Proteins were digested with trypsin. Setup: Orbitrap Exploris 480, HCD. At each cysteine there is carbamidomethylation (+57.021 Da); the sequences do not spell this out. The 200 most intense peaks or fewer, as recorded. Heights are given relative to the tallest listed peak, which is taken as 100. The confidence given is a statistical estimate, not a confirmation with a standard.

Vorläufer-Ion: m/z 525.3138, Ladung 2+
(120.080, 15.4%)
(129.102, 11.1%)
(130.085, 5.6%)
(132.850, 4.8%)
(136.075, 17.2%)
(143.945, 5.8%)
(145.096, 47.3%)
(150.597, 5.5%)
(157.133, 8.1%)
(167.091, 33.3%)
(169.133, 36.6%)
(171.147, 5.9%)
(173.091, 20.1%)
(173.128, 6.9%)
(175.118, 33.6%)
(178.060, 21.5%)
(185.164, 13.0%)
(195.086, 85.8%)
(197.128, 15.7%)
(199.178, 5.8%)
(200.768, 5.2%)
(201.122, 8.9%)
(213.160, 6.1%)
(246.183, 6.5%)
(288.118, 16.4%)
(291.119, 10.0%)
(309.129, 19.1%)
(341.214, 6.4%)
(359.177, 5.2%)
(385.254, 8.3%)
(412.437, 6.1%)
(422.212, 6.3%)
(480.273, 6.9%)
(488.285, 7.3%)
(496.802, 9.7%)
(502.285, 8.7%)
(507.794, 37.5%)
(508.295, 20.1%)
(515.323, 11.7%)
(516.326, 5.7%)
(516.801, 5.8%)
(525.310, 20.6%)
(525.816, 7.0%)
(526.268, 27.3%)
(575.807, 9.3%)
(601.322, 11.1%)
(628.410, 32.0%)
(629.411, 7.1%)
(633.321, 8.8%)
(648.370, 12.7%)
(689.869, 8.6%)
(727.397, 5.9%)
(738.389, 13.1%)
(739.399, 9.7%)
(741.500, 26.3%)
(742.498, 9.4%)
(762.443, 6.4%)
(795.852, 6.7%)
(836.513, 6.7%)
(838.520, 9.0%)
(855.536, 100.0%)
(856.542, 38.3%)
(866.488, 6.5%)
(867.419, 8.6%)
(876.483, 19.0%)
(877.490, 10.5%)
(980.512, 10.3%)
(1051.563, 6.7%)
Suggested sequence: GHNLLNLLR (99%)
Modified residues: none | Formula: C46H80N16O12 | Calculated monoisotopic mass: 1048.6142 Da | Cleavages seen: 6 of 8 | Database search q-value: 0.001 | Measured neutral mass: 1048.613 Da | Stretches of unproven order: N6-L8
Ions assigned:
a2	167.091
y1	175.118
b2	195.086
b3-18	291.119
b3	309.129
internal NLL	341.214
b4	422.212
y8-17(2+)	488.285
y8(2+)	496.802
y4	515.323
y4 isotope	516.326
parent-17(2+)	516.801
parent(2+)	525.310
parent(2+) isotope	525.816
y5	628.410
y5 isotope	629.411
y6	741.500
y6 isotope	742.498
y7	855.536
y7 isotope	856.542